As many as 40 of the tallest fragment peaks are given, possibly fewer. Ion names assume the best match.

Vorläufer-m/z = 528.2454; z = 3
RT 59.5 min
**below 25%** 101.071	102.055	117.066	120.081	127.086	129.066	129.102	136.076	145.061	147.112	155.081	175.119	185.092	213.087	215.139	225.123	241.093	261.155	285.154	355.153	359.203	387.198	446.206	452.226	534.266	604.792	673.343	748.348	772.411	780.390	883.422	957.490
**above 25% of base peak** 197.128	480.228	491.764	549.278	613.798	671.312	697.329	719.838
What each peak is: 175.119 (y(1)), 452.226 (y(4)), 491.764 (y(9)²⁺), 549.278 (y(10)²⁺), 613.798 (y(11)²⁺), 671.312 (y(12)²⁺), 719.838 (y(13)²⁺), 480.228 (y(13)³⁺), 748.348 (y(14)²⁺), 145.061 (b(2)), 604.792 (y(11)-H2O²⁺), 117.066 (a(2)), 127.086 (internal GP-CO), 155.081 (internal GP), 185.092 (internal PD-CO), 213.087 (internal PD), 102.055 (Imm-E), 120.081 (Imm-F), 136.076 (Imm-Y)
Assignment: SGPDEDGRFGIYGGR
Assignment confidence: almost certain, 99%
Next best: none found
Mods: none
Elemental formula: C67H99N21O24
Precursor error: -1.8 ppm
Share of listed intensity explained: 64%
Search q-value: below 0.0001
Order not fixed by the main ion series: G7-I11, Y12-G14

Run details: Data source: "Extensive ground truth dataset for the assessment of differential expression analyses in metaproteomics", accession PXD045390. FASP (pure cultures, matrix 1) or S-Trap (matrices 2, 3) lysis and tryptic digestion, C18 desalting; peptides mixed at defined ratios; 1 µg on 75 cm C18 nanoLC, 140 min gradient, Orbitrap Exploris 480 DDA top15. Digestion protease: trypsin. Which instrument and fragmentation? Orbitrap Exploris 480 and HCD.